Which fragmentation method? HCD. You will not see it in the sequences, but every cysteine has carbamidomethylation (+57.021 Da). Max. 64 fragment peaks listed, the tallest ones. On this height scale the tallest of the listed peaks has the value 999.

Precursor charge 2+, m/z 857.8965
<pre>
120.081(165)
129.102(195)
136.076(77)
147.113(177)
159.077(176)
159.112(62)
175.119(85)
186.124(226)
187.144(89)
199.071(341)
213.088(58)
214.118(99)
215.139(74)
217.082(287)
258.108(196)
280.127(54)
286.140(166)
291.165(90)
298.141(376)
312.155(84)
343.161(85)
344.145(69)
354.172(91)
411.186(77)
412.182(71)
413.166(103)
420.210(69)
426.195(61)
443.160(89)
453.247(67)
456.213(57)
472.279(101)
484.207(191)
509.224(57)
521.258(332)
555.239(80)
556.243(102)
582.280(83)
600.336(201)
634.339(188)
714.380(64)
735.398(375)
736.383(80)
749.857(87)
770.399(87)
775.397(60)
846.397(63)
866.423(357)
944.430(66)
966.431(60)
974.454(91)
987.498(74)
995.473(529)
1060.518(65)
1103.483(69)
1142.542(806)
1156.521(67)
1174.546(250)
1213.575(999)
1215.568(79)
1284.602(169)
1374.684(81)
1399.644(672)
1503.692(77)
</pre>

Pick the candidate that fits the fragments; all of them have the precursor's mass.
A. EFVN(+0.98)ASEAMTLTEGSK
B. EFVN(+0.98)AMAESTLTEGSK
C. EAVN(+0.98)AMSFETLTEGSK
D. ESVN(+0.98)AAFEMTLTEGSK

Final answer: D, ESVN(+0.98)AAFEMTLTEGSK. In terms of matched b and y ions, the counts are 7 for A, 6 for B, 6 for C and 14 for D.

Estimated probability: 0.99
Identified fragments: [(147.113, "y1"), (291.165, "y3"), (420.210, "y4"), (521.258, "y5"), (634.339, "y6"), (735.398, "y7"), (866.423, "y8"), (995.473, "y9"), (1142.542, "y10"), (1213.575, "y11"), (1284.602, "y12"), (1399.644, "y13"), (749.857, "y14++"), (217.082, "b2"), (129.102, "y1-H2O"), (199.071, "b2-H2O"), (298.141, "b3-H2O"), (413.166, "b4-H2O"), (484.207, "b5-H2O"), (555.239, "b6-H2O"), (187.144, "internal TL-CO"), (215.139, "internal TL"), (258.108, "internal N(+0.98)AA"), (286.140, "internal VN(+0.98)A"), (120.081, "imm(F)")]